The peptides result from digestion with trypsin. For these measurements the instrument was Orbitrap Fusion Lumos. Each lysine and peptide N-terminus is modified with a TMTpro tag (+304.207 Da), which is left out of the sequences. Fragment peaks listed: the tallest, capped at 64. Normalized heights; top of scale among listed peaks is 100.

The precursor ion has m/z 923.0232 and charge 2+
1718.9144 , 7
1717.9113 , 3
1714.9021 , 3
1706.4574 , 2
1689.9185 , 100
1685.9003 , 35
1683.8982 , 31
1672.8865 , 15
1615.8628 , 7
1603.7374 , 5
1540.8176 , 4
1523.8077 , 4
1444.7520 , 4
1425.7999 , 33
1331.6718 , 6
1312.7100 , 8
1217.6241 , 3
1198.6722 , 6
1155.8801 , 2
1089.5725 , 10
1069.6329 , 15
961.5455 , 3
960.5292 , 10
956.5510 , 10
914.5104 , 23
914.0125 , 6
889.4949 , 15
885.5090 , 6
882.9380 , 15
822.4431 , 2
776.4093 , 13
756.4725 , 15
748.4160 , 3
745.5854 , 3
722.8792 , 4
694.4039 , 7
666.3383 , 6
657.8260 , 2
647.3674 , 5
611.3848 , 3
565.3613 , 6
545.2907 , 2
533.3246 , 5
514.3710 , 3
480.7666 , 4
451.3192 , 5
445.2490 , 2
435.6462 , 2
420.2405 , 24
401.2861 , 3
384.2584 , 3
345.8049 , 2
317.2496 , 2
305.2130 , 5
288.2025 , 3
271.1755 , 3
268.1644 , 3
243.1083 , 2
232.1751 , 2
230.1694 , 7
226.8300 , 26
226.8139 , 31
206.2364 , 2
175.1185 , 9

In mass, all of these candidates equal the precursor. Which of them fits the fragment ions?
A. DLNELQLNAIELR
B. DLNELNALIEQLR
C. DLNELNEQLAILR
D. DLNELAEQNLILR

DLNELAEQNLILR, labeled D. Match counts for b and y ions: 12 for A, 12 for B, 14 for C and 21 for D.

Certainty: 99%
Identified fragments: 175.12 (y1), 243.11 (int(QN)), 271.18 (y2-NH3), 288.20 (y2), 305.21 (cleaved tag), 384.26 (y3-NH3), 401.29 (y3), 420.24 (b1), 514.37 (y4), 533.32 (b2), 611.38 (y5-NH3), 647.37 (b3), 748.42 (a4), 756.47 (y6), 776.41 (b4), 885.51 (y7), 889.49 (b5), 914.01 (parent-H2O++), 914.51 (parent-NH3++), 956.55 (y8), 960.53 (b6), 1069.63 (y9), 1089.57 (b7), 1198.67 (y10), 1217.62 (b8), 1312.71 (y11), 1331.67 (b9), 1425.80 (y12), 1444.75 (b10), 1540.82 (b11-NH3)